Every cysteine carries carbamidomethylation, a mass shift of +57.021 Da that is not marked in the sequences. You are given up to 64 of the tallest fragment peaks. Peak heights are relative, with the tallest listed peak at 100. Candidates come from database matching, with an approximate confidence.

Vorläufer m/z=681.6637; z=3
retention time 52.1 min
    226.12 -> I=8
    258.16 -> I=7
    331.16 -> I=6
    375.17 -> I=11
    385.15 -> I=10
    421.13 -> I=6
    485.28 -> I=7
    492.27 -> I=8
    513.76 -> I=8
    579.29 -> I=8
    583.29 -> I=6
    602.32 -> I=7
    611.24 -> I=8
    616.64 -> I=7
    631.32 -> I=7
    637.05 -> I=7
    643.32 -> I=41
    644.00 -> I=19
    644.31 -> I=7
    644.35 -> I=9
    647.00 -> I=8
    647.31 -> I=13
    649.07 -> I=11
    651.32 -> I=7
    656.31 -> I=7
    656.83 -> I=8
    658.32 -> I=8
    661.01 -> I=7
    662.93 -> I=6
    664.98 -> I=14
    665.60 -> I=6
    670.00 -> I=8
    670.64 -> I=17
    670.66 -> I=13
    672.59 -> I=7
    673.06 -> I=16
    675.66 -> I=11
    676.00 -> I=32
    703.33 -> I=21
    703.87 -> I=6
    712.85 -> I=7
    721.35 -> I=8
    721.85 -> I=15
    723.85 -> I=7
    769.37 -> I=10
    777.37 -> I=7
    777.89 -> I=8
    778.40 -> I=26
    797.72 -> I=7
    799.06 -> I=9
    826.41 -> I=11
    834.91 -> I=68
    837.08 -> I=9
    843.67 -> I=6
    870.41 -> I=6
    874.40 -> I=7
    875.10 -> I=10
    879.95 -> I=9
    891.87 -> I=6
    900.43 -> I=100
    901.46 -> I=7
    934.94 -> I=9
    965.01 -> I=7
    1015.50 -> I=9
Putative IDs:
#1 DKMNLERPEAGYFSMVR (fairly confident, 90%)
Modified residues: none
Formula: C88H139N25O27S2
Calculated monoisotopic mass: 2041.9714 Da
Error: -1.0 ppm
Cleavages seen: 8 of 16
Neutral mass: 2041.969 Da
Residues the ladder does not order: R7-F13, S14-V16
Annotation:
492.27  y4
656.83  y11(2+)
721.35  y12(2+)
777.89  y13(2+)
834.91  y14(2+)
900.43  y15(2+)
643.32  y16(3+)
375.17  b3
934.94  b16(2+)
712.85  y12-NH3(2+)
769.37  y13-NH3(2+)
826.41  y14-NH3(2+)
226.12  b2-H2O
870.41  b7-NH3
675.66  p-H2O(3+)
676.00  p-NH3(3+)

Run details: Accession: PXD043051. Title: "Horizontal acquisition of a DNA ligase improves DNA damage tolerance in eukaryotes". Organism of origin: Adineta vaga. The sample: material: whole animal soluble protein extract. Protease used: trypsin. Data were collected on timsTOF Pro.